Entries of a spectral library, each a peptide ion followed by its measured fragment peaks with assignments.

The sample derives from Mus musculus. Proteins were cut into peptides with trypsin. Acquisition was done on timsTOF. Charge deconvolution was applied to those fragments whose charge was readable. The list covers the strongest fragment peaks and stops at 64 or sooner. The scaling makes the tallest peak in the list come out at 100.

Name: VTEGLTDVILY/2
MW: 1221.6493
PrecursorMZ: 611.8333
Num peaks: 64
129.102 25
130.065 7
130.086 8
136.075 100 immonium Y
143.118 15
147.112 12
152.056 24
157.097 26
159.091 7
159.112 23
165.054 34
166.086 8
167.092 12
173.092 12
173.128 30 a2
182.081 67 y1
183.113 13 b2-H2O
183.149 26
185.165 8
187.107 20
187.143 7
193.097 29
197.128 10
199.180 23
200.139 10
201.123 40 b2
203.102 22
211.143 12
215.138 18
217.081 12
219.149 7
227.175 15
228.133 14
233.165 12
261.158 12
263.138 98
288.119 9 TEG internal
295.164 50 y2
306.180 69
316.150 9 TDV internal
334.175 28
348.191 15
355.068 22
357.067 24
391.235 7
557.245 9
659.335 7
670.331 8
698.329 14 b7-H2O
716.343 32 b7
727.348 16
736.425 13
797.405 22 b8-H2O
811.419 9
815.413 28 b8
829.436 15
849.518 8
856.516 8
866.474 8
910.482 9 b9-H2O
926.492 35
946.564 8
1023.545 54
1023.555 18
Confidence in the match: 0.99